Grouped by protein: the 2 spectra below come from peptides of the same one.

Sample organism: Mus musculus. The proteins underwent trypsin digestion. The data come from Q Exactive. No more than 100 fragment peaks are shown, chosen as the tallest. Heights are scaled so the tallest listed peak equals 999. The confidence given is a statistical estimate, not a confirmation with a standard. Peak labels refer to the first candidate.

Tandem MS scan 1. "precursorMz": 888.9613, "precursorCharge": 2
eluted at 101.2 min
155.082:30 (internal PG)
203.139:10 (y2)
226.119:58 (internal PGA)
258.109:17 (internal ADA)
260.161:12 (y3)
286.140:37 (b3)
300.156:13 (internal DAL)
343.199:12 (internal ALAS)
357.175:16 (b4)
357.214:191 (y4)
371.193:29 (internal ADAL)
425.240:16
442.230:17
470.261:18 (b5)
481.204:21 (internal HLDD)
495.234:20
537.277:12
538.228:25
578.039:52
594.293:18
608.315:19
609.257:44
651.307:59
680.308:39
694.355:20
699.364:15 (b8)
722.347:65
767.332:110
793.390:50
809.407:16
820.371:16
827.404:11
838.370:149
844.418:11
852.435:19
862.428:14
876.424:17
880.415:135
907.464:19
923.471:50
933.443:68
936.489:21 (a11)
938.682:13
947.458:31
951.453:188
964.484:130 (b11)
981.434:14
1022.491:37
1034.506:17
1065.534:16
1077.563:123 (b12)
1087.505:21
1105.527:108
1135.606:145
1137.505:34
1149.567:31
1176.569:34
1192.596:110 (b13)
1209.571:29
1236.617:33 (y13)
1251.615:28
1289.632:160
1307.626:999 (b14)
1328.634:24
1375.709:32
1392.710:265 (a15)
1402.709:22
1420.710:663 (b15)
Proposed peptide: VADALASAAGHLDDLPGAL [98%]

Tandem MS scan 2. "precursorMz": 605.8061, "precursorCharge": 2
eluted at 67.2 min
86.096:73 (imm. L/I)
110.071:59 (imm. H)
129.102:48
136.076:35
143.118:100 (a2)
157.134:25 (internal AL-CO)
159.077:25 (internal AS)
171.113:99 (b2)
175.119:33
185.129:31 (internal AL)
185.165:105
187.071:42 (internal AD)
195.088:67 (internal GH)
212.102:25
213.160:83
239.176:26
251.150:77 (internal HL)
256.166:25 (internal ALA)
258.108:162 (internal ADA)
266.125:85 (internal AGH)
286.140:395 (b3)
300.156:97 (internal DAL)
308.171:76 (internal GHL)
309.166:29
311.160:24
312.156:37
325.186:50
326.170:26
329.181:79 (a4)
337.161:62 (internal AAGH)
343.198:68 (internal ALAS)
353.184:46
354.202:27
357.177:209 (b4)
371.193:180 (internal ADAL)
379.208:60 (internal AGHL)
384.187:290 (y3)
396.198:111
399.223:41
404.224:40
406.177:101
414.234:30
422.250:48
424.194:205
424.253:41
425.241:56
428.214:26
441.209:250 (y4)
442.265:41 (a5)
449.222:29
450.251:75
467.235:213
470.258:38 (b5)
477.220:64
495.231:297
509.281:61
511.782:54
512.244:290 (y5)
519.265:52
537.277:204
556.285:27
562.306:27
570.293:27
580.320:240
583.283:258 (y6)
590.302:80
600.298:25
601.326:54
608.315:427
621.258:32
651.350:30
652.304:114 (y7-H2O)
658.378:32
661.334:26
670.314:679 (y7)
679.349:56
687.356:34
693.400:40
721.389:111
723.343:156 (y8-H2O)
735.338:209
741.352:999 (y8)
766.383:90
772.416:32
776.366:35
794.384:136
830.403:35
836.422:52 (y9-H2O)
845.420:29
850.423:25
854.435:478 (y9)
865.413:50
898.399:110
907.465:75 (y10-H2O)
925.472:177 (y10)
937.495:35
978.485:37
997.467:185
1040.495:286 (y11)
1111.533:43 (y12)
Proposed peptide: VADALASAAGHLD [99%]

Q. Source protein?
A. Hemoglobin subunit alpha (Hba, P01942).

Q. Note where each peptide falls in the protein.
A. VADALASAAGHLD (63-75), VADALASAAGHLDDLPGAL (63-81).

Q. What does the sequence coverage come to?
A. The coverage comes to 19 of 142 residues, or 13%.